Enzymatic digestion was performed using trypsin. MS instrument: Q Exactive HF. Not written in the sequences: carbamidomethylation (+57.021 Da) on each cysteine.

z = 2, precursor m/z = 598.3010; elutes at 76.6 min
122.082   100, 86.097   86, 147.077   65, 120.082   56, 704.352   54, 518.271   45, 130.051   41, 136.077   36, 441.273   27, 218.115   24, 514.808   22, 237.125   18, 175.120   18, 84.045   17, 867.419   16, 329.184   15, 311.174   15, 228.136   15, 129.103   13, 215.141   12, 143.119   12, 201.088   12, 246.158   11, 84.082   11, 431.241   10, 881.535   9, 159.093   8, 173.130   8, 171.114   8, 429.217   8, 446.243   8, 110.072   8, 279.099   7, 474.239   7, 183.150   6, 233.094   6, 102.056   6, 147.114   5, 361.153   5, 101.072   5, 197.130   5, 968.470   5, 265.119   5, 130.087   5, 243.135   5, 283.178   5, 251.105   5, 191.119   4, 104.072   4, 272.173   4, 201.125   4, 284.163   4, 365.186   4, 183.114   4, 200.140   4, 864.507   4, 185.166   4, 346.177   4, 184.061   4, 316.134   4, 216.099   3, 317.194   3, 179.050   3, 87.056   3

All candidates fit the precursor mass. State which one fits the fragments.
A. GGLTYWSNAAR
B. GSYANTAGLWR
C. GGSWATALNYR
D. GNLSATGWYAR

A fits best. Matched b and y ions stand at 10 for A, 1 for B, 1 for C and 2 for D.

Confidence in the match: confident
Explained peaks:
86.097 imm. L/I
87.056 a2
136.077 imm. Y
159.093 imm. W
175.120 y1
200.140 a3
228.136 b3
246.158 y2
311.174 b4-H2O
317.194 y3
329.184 b4
431.241 y4
474.239 b5-H2O
518.271 y5
704.352 y6
867.419 y7
968.470 y8